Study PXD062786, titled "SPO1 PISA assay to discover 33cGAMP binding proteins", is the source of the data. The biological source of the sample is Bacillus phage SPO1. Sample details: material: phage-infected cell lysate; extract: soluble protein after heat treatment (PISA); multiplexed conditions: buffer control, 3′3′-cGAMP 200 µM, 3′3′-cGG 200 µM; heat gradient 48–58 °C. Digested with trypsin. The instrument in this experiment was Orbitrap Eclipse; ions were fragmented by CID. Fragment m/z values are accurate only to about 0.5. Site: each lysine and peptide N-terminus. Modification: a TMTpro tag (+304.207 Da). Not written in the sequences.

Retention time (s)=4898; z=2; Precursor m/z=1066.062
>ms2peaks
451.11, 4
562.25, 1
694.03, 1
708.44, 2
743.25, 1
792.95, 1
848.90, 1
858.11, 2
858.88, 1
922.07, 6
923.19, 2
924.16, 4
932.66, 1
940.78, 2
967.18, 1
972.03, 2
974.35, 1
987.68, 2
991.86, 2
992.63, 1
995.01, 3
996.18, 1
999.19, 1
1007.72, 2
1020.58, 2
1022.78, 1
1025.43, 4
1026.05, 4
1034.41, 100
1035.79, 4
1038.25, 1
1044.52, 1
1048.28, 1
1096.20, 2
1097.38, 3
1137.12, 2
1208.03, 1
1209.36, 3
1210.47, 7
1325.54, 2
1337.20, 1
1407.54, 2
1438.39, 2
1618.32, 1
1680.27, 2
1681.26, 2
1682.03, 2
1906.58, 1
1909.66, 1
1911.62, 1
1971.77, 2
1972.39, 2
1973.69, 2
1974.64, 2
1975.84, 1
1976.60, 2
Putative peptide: M[+15.9949]NQIDITASEEQK
Est. probability: 90%
Next best: nothing close
Molecular formula: C77[13C]14H153N19[15N]4O32S | Share of listed intensity explained: 10% | Cleavages seen: 4 of 12 | Neutral mass: 2130.109 Da | Residues the ladder does not order: M1-D5, I6-A8, S9-E10, E11-Q12
Matched peaks: y1 (451.11) | y3 (708.44) | b5 (922.07) | b5 isotope (923.19) | y5 (924.16) | y8 (1209.36)